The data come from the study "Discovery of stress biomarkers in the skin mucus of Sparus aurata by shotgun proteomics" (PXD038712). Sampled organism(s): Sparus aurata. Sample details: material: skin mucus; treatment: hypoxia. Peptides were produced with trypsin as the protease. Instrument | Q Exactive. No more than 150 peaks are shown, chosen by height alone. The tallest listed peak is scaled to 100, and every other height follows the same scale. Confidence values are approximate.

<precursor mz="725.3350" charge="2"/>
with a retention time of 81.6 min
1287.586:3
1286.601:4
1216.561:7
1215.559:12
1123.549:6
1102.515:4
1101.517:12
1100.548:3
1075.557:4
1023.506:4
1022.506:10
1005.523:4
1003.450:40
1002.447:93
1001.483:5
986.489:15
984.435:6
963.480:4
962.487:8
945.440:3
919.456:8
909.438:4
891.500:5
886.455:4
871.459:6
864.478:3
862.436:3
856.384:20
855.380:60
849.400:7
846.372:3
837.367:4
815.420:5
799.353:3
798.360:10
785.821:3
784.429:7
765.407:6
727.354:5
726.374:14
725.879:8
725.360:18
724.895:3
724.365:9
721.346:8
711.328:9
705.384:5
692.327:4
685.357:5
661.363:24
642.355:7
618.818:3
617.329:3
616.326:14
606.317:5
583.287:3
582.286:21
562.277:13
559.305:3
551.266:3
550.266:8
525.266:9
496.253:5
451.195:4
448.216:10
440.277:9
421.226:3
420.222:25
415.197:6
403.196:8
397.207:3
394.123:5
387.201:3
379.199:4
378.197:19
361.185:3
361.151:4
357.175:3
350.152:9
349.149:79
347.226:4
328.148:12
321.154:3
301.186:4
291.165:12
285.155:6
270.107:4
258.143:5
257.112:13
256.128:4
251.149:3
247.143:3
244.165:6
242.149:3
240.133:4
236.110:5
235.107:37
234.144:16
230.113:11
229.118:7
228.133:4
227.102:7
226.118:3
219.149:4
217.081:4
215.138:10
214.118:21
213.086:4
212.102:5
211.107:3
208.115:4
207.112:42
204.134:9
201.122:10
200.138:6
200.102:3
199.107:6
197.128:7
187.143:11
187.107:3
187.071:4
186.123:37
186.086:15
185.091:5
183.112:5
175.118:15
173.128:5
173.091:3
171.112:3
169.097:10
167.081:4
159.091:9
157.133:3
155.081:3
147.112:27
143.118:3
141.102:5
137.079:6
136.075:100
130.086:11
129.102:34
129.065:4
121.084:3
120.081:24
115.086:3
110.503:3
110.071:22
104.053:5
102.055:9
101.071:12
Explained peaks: y1 +K 147.112, y2 +G 204.134, y3 +S 291.165, y4 +S 378.197, y5 +F 525.266, y6 +G 582.286, y7 +E 711.328, y8 +S 798.360, y9 +G 855.380, y10 +F 1002.447, y11 +V 1101.517, y12 +N 1215.559, y13 +A 1286.601, b2 +YA 235.107, b3 +N 349.149, b4 +V 448.216, y1-H2O 129.102, y1-NH3 130.086, y2-H2O 186.123, y2-NH3 187.107, y9-H2O 837.367, y10-H2O 984.435, a2 207.112, a3 321.154, a4 420.222, AN internal 186.086, EG internal 187.071, NV internal 214.118, SE internal 217.081, VF-CO internal 219.149, VF internal 247.143, ANV internal 285.155, NVF internal 361.185, imm E 102.055, imm F 120.081, imm Y 136.075, imm F M+1 121.084, imm Y M+1 137.079, a2 M+1 208.115, b2 M+1 236.110, b3 M+1 350.152, y4 M+1 379.199, a4 M+1 421.226, y6 M+1 583.287, y9 M+1 856.384, y10 M+1 1003.450, y11 M+1 1102.515, y12 M+1 1216.561
ID: YANVFGSEGFSSGK (confidence 0.99)
Modifications: none
Precursor error: -1.2 ppm
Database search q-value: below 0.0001
Protein's organism: Sparus aurata
Precursor neutral mass: 1448.655 Da
Stretches of unproven order: none